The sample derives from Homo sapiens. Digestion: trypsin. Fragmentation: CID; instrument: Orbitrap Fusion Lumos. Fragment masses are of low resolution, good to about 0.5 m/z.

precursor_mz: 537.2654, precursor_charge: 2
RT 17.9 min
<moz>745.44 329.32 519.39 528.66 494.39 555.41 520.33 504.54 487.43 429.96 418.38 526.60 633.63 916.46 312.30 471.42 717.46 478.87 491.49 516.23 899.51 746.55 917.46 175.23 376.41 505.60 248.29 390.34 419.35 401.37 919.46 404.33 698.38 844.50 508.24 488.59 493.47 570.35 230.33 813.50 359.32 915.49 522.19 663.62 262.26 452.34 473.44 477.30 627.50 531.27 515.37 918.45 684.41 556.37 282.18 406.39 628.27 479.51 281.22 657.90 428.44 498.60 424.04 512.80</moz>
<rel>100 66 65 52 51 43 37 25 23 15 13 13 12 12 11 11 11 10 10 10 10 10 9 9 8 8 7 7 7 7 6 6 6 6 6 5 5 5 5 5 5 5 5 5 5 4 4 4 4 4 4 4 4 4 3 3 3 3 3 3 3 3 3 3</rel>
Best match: [TMT6plex]-C[Carbamidomethyl]EPEPGR
How sure: moderate
Could also be: none close
Measured neutral mass: 1072.516 Da
Annotated peaks: 175.23 [y1], 312.30 [y3-NH3], 329.32 [y3], 390.34 [b1], 491.49 [a2], 519.39 [b2], 528.66 [precursor-H2O^2], 555.41 [y5], 556.37 [y5 M+1], 684.41 [y6], 717.46 [a4], 745.44 [b4], 746.55 [b4 M+1], 899.51 [b6]